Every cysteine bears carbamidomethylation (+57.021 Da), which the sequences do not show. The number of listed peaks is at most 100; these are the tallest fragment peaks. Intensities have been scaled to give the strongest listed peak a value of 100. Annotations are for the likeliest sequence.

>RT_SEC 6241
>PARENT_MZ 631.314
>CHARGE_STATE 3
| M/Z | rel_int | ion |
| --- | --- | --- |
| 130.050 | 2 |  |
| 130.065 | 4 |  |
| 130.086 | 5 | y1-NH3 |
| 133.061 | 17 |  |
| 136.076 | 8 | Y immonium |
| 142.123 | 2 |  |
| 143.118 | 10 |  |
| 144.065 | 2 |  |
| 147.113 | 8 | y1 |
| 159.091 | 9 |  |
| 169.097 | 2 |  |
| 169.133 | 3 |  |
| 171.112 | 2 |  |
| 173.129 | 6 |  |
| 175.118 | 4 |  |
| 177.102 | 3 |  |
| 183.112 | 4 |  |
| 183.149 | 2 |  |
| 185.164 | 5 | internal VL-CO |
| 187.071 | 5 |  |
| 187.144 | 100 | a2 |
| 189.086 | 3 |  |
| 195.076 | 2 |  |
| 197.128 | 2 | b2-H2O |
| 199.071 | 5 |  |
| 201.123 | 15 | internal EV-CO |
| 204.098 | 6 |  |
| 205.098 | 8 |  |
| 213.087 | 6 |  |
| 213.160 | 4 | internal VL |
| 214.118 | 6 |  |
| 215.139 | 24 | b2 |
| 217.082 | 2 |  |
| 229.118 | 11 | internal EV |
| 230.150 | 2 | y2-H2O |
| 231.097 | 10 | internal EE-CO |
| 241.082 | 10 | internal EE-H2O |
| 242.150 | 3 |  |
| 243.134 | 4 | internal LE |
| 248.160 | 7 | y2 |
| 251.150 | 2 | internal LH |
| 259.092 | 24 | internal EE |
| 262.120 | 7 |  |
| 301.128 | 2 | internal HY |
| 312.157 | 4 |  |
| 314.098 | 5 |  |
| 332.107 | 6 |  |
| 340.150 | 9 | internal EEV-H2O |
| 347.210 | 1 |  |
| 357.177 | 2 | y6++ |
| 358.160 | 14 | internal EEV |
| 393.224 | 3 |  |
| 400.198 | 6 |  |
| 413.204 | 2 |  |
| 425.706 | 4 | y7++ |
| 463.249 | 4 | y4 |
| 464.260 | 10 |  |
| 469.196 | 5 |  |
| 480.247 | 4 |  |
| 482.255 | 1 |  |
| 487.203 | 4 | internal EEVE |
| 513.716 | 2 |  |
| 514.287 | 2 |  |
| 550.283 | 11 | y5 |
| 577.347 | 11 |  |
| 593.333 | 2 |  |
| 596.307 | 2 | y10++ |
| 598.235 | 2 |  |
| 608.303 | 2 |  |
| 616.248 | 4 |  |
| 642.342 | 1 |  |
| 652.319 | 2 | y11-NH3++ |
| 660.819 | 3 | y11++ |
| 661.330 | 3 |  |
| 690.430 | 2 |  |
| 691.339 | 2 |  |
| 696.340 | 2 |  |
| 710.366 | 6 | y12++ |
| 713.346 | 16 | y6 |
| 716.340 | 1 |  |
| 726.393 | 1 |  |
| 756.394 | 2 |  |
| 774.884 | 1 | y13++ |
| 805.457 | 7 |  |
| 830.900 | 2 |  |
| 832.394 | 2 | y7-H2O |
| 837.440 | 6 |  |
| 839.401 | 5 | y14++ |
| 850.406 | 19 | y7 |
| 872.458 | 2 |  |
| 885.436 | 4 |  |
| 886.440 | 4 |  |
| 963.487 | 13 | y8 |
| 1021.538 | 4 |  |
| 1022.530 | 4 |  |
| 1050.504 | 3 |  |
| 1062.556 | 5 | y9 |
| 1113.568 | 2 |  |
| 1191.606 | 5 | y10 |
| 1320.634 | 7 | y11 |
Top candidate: TLEEVEEVLHYSSQTK (prob. 99%)
Modifications: none | Formula: C82H130N20O31 | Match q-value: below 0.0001

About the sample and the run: Sample source (organism): Glycine max. The digesting enzyme was trypsin. Analysis was carried out on Q Exactive HF.